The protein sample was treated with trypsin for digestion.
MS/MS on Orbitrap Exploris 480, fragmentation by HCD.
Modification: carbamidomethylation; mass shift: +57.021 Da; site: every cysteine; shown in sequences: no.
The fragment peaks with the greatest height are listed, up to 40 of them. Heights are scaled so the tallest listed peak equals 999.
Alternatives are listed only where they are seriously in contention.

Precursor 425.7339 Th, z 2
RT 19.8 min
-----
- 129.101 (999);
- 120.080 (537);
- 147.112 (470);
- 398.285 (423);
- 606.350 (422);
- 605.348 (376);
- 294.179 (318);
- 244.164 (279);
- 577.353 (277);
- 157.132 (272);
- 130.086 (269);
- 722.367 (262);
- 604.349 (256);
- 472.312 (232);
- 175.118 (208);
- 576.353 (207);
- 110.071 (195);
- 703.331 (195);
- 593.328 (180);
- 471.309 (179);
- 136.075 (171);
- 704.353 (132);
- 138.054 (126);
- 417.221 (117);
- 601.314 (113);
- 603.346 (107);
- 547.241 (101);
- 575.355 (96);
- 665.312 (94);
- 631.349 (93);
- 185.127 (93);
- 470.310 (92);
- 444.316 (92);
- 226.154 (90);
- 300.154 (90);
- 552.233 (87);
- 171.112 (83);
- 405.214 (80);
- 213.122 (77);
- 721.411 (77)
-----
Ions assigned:
ion	m/z
imm. F	120.08
y1-H2O	129.10
y1-NH3	130.09
y1	147.11
y2	294.18
int. EGI	300.15
y3-H2O	405.21
parent-NH3^2	417.22
y5	593.33
b6	704.35
y6	722.37
Assignment: KEGIEFK 0.98
Monoisotopic mass: 849.4596 Da; Precursor error: -7.5 ppm; Bond coverage: 4 of 6; Neutral mass: 849.453 Da